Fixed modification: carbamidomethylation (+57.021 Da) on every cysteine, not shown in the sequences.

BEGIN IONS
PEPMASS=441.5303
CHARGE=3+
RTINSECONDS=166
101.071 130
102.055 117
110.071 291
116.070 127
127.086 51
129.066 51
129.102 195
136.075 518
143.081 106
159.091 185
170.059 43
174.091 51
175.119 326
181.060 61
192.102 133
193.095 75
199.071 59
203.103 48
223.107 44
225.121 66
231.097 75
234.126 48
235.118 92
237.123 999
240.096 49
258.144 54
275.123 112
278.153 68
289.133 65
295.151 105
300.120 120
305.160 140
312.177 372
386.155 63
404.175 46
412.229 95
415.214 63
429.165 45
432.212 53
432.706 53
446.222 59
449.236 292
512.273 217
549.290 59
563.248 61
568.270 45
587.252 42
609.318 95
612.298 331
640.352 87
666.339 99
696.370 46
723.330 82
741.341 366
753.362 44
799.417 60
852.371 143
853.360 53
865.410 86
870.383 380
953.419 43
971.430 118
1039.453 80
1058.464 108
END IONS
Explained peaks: 175.119 [y1], 312.177 [y2], 449.236 [y3], 225.121 [y3 2+], 612.298 [y4], 741.341 [y5], 870.383 [y6], 971.430 [y7], 1058.464 [y8], 295.151 [y2-NH3], 432.212 [y3-NH3], 723.330 [y5-H2O], 852.371 [y6-H2O], 853.360 [y6-NH3], 953.419 [y7-H2O], 237.123 [a2], 203.103 [int(TE-CO)], 231.097 [int(TE)], 275.123 [int(HH)], 102.055 [immonium E], 110.071 [immonium H], 136.075 [immonium Y]
Match: TYSTEEYHHR
Certainty: 0.99
Mods: none | Molecular formula: C57H79N17O20 | Theoretical neutral mass: 1321.5687 Da | Error: +0.3 ppm | Bonds covered: 8 of 9 | Neutral mass: 1321.569 Da | Residues the ladder does not order: T1-Y2

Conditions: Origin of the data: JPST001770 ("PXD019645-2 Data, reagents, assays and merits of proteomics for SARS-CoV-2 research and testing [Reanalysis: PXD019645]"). The proteins underwent trypsin digestion. The instrument was Orbitrap Fusion Lumos.